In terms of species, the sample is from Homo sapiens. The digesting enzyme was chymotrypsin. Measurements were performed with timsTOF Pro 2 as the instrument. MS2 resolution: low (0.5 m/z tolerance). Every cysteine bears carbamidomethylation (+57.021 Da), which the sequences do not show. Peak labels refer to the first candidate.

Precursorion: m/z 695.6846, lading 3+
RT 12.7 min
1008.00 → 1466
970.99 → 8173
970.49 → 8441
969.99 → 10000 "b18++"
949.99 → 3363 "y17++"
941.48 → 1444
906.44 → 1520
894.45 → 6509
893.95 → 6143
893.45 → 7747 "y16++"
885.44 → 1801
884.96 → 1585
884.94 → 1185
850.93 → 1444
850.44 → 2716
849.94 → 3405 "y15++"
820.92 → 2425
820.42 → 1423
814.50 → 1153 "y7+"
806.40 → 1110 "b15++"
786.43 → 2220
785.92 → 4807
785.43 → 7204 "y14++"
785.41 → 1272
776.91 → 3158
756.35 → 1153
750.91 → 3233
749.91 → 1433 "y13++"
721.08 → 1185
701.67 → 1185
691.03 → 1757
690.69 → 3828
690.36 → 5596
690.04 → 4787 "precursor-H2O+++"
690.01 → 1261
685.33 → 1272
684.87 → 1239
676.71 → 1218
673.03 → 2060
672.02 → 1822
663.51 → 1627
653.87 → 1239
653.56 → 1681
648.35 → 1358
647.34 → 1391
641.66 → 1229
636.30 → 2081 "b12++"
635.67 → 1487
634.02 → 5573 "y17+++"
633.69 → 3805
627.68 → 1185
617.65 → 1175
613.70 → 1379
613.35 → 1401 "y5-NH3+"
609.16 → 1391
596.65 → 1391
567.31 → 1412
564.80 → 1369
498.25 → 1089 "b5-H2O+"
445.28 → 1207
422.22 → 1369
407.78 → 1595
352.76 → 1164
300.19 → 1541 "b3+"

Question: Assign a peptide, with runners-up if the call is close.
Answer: ADLSEAANRNNDALRQAKQ, 99%

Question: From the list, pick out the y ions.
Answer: y7, y13, y14, y15, y16 and y17.